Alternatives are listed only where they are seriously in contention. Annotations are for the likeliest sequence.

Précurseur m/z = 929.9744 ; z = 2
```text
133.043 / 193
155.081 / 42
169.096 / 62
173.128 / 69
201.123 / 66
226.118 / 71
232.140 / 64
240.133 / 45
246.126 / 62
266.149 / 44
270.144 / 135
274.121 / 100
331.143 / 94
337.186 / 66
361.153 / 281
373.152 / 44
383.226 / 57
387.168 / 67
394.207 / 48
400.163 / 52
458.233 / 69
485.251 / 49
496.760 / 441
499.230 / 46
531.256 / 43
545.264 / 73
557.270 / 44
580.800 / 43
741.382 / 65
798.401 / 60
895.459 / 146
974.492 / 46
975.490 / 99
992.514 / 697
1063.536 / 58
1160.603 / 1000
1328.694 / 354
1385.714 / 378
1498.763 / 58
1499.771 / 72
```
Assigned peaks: 232.140: y2 +GR, 458.233: y4 +PE, 545.264: y5 +S, 741.382: y7 +PV, 798.401: y8 +G, 895.459: y9 +P, 992.514: y10 +P, 496.760: y10 2+, 1063.536: y11 +A, 1160.603: y12 +P, 580.800: y12 2+, 1328.694: y14 +PA, 1385.714: y15 +G, 201.123: b2 +SL, 361.153: b3 +C[Carbamidomethyl], 531.256: b5 +LG, 1498.763: b16, 974.492: y10-H2O, 975.490: y10-NH3, 173.128: a2, 155.081: internal GP, 169.096: internal PA, 226.118: internal GPA, 240.133: internal APA, 246.126: internal LC[Carbamidomethyl]-CO, 266.149: internal PAP, 274.121: internal LC[Carbamidomethyl], 331.143: internal C[Carbamidomethyl]LG, 337.186: internal PAPA, 133.043: Imm-C(cam), 1499.771: b16 M+1
Top hit: SLC[Carbamidomethyl]LGPAPAPPGPVSPEGR (99%)
Modified residues: carbamidomethylation on C3
Formula: C81H131N23O25S
Precursor mass error: -3.5 ppm
Share of listed intensity explained: 90%
Protein's organism: Homo sapiens
Precursor neutral mass: 1857.934 Da
Order taken from the database: S1-L2, P6-A7, P13-V14, G18-R19

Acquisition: The biological material was derived from Homo sapiens. Recorded for this sample: clinical group: histologically normal; time: adult; material: B cells; extract: basic reversed-phase peptide fractionation; method: basic reversed-phase fractionation, LTQ Orbitrap Elite; fraction: 11. Which fragmentation method? HCD.